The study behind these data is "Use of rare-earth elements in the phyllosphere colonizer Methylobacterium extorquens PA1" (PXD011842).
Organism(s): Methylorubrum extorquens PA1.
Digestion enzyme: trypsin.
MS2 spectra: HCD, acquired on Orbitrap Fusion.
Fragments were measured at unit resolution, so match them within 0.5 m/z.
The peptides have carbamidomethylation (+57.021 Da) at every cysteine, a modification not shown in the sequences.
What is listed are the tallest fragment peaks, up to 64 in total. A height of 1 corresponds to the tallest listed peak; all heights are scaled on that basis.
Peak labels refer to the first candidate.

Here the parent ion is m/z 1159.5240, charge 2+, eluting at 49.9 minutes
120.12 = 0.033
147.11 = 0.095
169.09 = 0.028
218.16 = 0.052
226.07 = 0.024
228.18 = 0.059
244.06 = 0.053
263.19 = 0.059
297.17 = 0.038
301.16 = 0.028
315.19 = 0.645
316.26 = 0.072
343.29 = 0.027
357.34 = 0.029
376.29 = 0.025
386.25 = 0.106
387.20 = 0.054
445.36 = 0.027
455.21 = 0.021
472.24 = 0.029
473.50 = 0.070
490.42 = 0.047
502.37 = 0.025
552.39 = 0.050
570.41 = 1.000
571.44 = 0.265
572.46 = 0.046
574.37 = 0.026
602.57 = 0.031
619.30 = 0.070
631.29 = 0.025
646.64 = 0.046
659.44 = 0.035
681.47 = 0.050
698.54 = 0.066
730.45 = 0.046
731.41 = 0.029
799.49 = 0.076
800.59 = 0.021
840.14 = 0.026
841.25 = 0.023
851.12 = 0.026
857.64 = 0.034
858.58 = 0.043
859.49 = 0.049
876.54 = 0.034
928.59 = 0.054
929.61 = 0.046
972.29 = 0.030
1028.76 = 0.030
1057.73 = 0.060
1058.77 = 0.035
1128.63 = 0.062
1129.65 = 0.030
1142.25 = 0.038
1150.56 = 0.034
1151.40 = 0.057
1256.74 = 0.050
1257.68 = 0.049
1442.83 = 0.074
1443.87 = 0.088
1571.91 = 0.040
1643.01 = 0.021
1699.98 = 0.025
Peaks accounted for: y(1) 147.11 | y(2) 218.16 | b(2) 263.19 | y(3) 315.19 | b(3) 376.29 | y(4) 386.25 | b(4)-H2O 472.24 | y(5) 473.50 | b(4) 490.42 | y(6)-H2O 552.39 | y(6) 570.41 | y(6) isotope 571.44 | b(5) 619.30 | b(6)-NH3 659.44 | y(7)-NH3 681.47 | y(7) 698.54 | b(7)-NH3 730.45 | y(8) 799.49 | y(8) isotope 800.59 | b(8)-H2O 858.58 | b(8)-NH3 859.49 | b(8) 876.54 | y(9) 928.59 | y(20)(2+) 1028.76 | y(10) 1057.73 | y(10) isotope 1058.77 | y(11) 1128.63 | y(11) isotope 1129.65 | p-H2O(2+) 1150.56 | y(12) 1256.74 | y(12) isotope 1257.68 | y(14) 1442.83 | y(15) 1571.91 | y(16) 1643.01 | y(17) 1699.98
Shortlist:
- FDLNEGAEGEQAEETQPSAPAK (99%)
PTMs: none | Formula: C97H148N26O40 | Theoretical neutral mass: 2317.0346 Da | Mass error: -0.5 ppm | Matched intensity: 76% | Backbone bonds with an ion: 19 of 21 | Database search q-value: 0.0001 | Residues the ladder does not order: F1-D2, G9-E10